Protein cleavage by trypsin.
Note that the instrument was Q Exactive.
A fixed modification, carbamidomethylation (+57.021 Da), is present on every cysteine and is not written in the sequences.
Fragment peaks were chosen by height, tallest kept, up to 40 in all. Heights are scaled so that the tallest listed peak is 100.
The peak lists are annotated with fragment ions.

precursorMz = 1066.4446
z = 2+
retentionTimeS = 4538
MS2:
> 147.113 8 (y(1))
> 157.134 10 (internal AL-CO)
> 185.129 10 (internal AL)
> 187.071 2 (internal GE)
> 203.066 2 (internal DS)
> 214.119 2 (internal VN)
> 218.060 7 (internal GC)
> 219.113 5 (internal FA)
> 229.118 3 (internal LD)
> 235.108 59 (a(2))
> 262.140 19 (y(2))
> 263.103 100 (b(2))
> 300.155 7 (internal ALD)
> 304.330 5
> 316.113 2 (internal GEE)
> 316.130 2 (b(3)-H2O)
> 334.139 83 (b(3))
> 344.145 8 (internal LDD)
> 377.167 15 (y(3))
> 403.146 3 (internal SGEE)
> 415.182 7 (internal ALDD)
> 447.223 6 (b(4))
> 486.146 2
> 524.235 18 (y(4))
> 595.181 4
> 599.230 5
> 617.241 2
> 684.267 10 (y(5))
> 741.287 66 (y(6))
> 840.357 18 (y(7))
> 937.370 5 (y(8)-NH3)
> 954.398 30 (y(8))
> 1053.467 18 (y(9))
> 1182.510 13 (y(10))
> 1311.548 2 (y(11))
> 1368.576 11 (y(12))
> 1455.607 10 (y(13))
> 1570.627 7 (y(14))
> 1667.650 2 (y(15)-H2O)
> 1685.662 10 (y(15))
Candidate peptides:
1. DFALDDSGEEVNVGCFDDK, probability 0.99
Theoretical neutral mass: 2130.8688 Da
Mass error: +2.7 ppm
Intensity explained: 97%
Bonds covered: 17 of 18
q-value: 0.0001
Neutral mass: 2130.875 Da